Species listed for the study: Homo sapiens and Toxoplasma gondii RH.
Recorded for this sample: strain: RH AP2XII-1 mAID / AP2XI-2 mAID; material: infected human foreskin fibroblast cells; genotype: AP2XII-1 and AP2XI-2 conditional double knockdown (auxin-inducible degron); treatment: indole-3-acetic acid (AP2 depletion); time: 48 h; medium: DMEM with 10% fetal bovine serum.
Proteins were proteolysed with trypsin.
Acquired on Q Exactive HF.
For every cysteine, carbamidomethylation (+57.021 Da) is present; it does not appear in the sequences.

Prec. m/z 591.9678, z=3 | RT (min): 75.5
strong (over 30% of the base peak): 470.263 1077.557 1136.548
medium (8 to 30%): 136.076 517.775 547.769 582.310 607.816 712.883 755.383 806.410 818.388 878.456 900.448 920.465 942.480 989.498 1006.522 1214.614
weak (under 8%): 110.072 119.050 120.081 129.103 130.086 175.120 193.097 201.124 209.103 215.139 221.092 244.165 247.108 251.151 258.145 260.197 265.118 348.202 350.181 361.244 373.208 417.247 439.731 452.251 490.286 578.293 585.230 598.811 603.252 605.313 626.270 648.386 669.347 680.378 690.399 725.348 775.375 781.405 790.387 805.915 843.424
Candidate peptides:
* YGEPIHAQGMTVETLK	near certain, 99%
Calculated monoisotopic mass: 1772.8767 Da; Precursor mass error: +2.7 ppm; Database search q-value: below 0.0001; Source protein: 1-acyl-sn-glycerol-3-phosphate acyltransferase,putative (BN1205_090430, B9PPK8); Taxon: Toxoplasma gondii; Neutral mass: 1772.882 Da; Stretches of unproven order: P4-I5, G9-M10, T11-V12, L15-K16
What each peak is:
- 260.20: y2 +LK
- 361.24: y3 +T
- 490.29: y4 +E
- 690.40: y6 +TV
- 878.46: y8 +GM
- 439.73: y8(2+)
- 1006.52: y9 +Q
- 1077.56: y10 +A
- 1214.61: y11 +H
- 607.82: y11(2+)
- 712.88: y13(2+) +PI
- 805.92: y15(2+) +GE
- 221.09: b2 +YG
- 129.10: y1-H2O
- 130.09: y1-NH3
- 989.50: y9-NH3
- 598.81: y11-H2O(2+)
- 193.10: a2
- 201.12: internal-TV
- 209.10: internal-HA
- 215.14: internal-TL
- 251.15: internal-IH
- 348.20: internal-PIH
- 110.07: imm. H
- 136.08: imm. Y
- 806.41: y15(2+) isotope